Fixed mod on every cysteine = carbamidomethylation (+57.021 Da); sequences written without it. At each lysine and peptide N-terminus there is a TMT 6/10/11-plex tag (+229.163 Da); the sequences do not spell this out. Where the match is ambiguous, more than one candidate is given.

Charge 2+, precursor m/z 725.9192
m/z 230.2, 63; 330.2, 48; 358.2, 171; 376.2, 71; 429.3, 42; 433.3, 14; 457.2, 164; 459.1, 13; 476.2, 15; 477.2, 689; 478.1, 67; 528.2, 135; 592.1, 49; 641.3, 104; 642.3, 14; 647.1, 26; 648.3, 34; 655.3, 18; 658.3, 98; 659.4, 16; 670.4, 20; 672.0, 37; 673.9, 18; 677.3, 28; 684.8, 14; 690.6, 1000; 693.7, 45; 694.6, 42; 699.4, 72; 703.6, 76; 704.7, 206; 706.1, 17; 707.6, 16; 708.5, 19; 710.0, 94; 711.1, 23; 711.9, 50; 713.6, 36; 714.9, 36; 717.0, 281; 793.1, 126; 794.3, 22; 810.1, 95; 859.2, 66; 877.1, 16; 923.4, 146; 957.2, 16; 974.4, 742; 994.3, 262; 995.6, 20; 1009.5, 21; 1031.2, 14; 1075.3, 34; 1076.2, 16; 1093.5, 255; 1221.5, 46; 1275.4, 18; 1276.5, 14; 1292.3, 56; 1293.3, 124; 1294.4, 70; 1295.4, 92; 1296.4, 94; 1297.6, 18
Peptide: QVALW[Dioxidation]DTK, 90%
Elemental formula: C60[13C]8H109N13[15N]2O19; Calculated monoisotopic mass: 1449.8233 Da; Precursor mass error: +0.4 ppm; Explained intensity: 56%; Backbone bonds with an ion: 7 of 7; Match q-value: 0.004; Source protein: Coronin-1A (Coro1a, O89053); Observed mass: 1449.824 Da; Residues whose order the peaks leave open: none
Fragment annotation: 974.4 b6 | 477.2 y2 | 717.0 parent-H2O 2+ | 994.3 y6 | 1093.5 y7 | 358.2 b1 | 457.2 b2 | 923.4 y5 | 528.2 b3 | 793.1 y4-NH3 | 641.3 b4 | 810.1 y4 | 376.2 y1 | 478.1 y2 isotope | 859.2 b5 | 592.1 y3 | 330.2 a1 | 429.3 a2 | 794.3 y4-NH3 isotope | 642.3 b4 isotope

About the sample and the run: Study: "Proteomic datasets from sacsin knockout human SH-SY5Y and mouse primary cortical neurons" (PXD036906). Source species: Mus musculus. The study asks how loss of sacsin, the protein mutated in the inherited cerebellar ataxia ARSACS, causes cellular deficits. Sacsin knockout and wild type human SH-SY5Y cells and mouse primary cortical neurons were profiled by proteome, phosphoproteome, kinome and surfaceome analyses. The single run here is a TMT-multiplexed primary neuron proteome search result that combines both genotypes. Protein digestion was performed with trypsin. Frag. method: CID. Low-resolution MS/MS; allow 0.5 m/z on fragment masses.